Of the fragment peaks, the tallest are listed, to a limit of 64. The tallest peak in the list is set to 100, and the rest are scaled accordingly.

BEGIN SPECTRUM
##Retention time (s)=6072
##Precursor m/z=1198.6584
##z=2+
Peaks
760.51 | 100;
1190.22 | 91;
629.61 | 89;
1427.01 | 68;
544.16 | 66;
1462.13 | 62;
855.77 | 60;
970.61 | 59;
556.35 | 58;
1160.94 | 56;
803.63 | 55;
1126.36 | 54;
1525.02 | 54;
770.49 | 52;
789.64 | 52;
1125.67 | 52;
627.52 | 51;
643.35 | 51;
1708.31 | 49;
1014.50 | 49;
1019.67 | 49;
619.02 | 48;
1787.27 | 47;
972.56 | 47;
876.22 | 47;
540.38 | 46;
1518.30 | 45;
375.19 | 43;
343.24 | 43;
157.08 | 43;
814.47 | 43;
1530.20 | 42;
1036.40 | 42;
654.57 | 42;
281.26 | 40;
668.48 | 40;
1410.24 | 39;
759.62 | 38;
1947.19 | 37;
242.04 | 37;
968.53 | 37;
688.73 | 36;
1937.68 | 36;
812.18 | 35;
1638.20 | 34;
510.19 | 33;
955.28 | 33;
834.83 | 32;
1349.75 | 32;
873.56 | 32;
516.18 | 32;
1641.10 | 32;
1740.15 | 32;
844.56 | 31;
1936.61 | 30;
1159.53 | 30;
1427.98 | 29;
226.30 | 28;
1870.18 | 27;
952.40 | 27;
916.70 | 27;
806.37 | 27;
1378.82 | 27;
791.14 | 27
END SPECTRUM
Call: LPDAIFVVDPTKEVIAVQEANK
Chance of being right: 0.95
Mods: none | Chemical formula: C109H178N26O34 | Error: +1.0 ppm | Share of listed intensity explained: 19% | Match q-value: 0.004 | Species: Deinococcus radiodurans | Precursor neutral mass: 2395.302 Da
Peaks accounted for:
- 688.73: y6
- 759.62: y7
- 855.77: b8
- 952.40: b9-H2O
- 970.61: b9
- 1036.40: y19(2+)
- 1427.01: y13
- 1427.98: y13+i
- 1525.02: b14
- 1638.20: b15
- 1641.10: y15
- 1740.15: y16
- 1870.18: y17-NH3

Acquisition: The sample was prepared from Deinococcus radiodurans R1 = ATCC 13939 = DSM 20539. Experimental condition: strain: R1 (ATCC 13939); material: whole-cell lysate; genotype: wild type; treatment: 8-oxoG-modified RNA bait; medium: TGY; time: harvested at OD600 0.8; extract: RNA affinity pull-down eluate. Peptides were produced with trypsin as the protease. For these spectra the fragmentation method was HCD. Low-resolution MS/MS; allow 0.5 m/z on fragment masses.